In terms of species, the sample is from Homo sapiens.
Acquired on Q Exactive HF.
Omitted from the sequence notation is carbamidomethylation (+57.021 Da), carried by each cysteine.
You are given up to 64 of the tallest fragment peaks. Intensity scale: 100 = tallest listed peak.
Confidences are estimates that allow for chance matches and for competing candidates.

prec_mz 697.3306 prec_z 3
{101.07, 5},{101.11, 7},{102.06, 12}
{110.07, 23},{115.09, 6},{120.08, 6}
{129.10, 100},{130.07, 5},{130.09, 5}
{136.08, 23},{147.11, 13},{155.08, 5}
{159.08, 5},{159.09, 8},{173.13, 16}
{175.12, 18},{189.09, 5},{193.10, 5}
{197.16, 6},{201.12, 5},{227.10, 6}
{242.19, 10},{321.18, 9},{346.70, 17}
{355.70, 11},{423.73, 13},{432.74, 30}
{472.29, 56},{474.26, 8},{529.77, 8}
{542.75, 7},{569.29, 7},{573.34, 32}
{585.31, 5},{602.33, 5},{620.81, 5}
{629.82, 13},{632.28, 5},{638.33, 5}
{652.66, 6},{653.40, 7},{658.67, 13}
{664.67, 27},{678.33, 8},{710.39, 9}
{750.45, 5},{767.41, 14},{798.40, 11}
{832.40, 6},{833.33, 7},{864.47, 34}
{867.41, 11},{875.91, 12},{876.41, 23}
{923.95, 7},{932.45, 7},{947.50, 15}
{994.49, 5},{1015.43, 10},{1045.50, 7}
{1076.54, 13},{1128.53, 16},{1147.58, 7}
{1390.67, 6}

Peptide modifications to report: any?
Yes, namely phosphorylation on T10.

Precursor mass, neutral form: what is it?
Neutral mass: 2088.970 Da; formula: (m/z − 1.00728) × 3.

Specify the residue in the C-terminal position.
R (arginine).

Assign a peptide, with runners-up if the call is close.
KLSSWDQAET[+79.9663]PGHTPSLR
Conf.: near certain
Alternatives: nothing close

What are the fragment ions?
175.12: y1, 472.29: y4, 573.34: y5, 710.39: y6, 355.70: y6^2, 767.41: y7, 864.47: y8, 432.74: y8^2, 242.19: b2, 602.33: b5, 1045.50: b9, 346.70: y6-H2O^2, 423.73: y8-H2O^2, 947.50: y9-H3PO4, 474.26: y9-H3PO4^2, 1076.54: y10-H3PO4, 1147.58: y11-H3PO4, 638.33: y12-H3PO4^2, 1390.67: y13-H3PO4, 832.40: y15-H3PO4^2, 875.91: y16-H3PO4^2, 932.45: y17-H3PO4^2, 1128.53: b10-H3PO4, 101.11: a1, 664.67: prec-H3PO4^3, 155.08: PG internal, 173.13: LS-CO internal, 201.12: LS internal, 101.07: imm Q, 102.06: imm E, 110.07: imm H, 159.09: imm W, 876.41: y16-H3PO4^2 M+1

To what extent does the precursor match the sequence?
The m/z calculates to 697.3283, so the error is +3.3 ppm.

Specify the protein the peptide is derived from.
Splicing factor 3B subunit 1 (SF3B1, O75533), residues 214 to 231.

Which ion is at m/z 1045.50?
Peak m/z 1045.50 -> b9: the first 9 residues (KLSSWDQAE), charge 1+.

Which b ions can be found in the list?
b2, b5 and b9.